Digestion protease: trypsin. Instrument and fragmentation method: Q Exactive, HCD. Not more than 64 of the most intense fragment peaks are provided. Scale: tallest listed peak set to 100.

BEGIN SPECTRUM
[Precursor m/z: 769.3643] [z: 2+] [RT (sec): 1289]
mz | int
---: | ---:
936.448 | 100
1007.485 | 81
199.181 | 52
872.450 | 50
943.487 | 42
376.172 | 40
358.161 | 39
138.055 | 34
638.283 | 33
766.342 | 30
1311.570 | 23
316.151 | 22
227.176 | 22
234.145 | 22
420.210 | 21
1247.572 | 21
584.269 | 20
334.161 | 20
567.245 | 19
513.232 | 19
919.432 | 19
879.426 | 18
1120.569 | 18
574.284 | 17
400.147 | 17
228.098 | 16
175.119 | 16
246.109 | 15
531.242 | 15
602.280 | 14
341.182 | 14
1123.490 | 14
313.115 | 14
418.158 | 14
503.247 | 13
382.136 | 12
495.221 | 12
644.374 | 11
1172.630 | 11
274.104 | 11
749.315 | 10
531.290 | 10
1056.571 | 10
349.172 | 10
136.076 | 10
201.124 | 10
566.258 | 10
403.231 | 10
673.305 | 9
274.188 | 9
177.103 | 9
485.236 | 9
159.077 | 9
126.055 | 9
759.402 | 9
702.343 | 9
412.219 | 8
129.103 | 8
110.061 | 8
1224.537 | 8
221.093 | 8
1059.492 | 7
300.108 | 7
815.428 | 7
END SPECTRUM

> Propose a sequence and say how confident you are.
GDTGSLAGLQAM(+15.99)ADSK
Match confidence: 99%

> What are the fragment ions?
mz,ion
234.145,y(2)
349.172,y(3)
420.210,y(4)
567.245,y(5)
638.283,y(6)
766.342,y(7)
879.426,y(8)
936.448,y(9)
1007.485,y(10)
1120.569,y(11)
274.104,b(3)
418.158,b(5)
531.242,b(6)
602.280,b(7)
129.103,y(1)-H2O
702.343,y(7)-CH4SO
749.315,y(7)-NH3
815.428,y(8)-CH4SO
872.450,y(9)-CH4SO
943.487,y(10)-CH4SO
1056.571,y(11)-CH4SO
313.115,b(4)-H2O
400.147,b(5)-H2O
513.232,b(6)-H2O
584.269,b(7)-H2O
246.109,a(3)
503.247,a(6)
574.284,a(7)
159.077,int TG
201.124,int SL

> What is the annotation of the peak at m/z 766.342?
m/z 766.342 corresponds to y(7), i.e. the last 7 residues (QAMADSK), charge 1+.

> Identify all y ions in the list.
y2, y3, y4, y5, y6, y7, y8, y9, y10 and y11.

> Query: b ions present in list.
b3, b5, b6 and b7.

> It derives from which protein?
DotC (dotC, A0A128XJK1), residues 26 to 41.